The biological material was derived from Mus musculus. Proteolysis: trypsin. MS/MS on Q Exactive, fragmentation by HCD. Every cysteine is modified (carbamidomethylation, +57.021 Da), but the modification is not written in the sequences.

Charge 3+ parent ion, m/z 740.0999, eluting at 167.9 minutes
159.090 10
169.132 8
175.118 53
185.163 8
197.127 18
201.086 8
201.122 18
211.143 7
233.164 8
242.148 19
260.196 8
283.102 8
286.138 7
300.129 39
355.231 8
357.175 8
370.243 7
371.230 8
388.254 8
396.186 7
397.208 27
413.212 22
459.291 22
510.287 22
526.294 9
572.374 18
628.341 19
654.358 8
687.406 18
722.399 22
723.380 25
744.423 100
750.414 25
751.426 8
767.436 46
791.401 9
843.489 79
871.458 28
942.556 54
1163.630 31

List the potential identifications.
NGQLIQLPVAEIVVGDIAQIK (99%)

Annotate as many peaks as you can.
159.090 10 unassigned
169.132 8 internal PV-CO
175.118 53 unassigned
185.163 8 unassigned
197.127 18 internal PV
201.086 8 internal AE
201.122 18 unassigned
211.143 7 internal LP
233.164 8 unassigned
242.148 19 internal QL
260.196 8 y2
283.102 8 b3-NH3
286.138 7 internal GDI
300.129 39 b3
355.231 8 internal QLI
357.175 8 internal GDIA
370.243 7 y3-H2O
371.230 8 y3-NH3
388.254 8 y3
396.186 7 b4-NH3
397.208 27 internal PVAE
413.212 22 b4
459.291 22 y4
510.287 22 internal PVAEI
526.294 9 b5
572.374 18 y5
628.341 19 unassigned
654.358 8 b6
687.406 18 y6
722.399 22 unassigned
723.380 25 unassigned
744.423 100 y7
750.414 25 b7-NH3
751.426 8 unassigned
767.436 46 b7
791.401 9 unassigned
843.489 79 y8
871.458 28 unassigned
942.556 54 y9
1163.630 31 b11

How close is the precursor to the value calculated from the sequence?
Theoretical m/z 740.0984; mass error +2.1 ppm.

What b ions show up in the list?
b3, b4, b5, b6, b7 and b11.

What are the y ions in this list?
y2, y3, y4, y5, y6, y7, y8 and y9.

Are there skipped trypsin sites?
Zero.